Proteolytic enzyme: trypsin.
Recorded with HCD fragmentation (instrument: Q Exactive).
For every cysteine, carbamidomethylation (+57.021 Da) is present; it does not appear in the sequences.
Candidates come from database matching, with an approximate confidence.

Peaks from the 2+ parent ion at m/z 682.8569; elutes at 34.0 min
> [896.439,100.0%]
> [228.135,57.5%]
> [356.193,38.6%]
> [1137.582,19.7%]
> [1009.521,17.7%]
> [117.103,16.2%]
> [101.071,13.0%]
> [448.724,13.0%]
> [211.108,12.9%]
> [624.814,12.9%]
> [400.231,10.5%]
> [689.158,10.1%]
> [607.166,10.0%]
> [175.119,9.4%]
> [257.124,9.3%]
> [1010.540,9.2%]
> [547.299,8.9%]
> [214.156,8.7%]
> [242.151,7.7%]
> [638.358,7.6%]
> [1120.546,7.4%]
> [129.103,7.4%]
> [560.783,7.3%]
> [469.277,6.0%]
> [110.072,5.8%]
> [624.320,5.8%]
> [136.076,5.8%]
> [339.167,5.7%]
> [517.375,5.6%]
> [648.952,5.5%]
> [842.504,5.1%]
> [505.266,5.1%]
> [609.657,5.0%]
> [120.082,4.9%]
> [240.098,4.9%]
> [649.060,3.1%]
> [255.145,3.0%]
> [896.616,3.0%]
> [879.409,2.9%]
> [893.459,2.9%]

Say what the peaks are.
  896.439 y8
  228.135 b2
  356.193 b3
  1137.582 y10
  1009.521 y9
  101.071 imm(Q)
  448.724 y8++
  211.108 b2-NH3
  624.814 y11-NH3++
  400.231 y4
  175.119 y1
  257.124 internal-QQ
  547.299 y5
  214.156 internal-QL-CO
  242.151 internal-QL
  1120.546 y10-NH3
  560.783 y10-NH3++
  469.277 b4
  110.072 imm(H)
  624.320 y11-H2O++
  339.167 b3-NH3
  505.266 y9++
  120.082 imm(F)
  879.409 y8-NH3

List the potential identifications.
1) VQQLPDHFGPAR 99%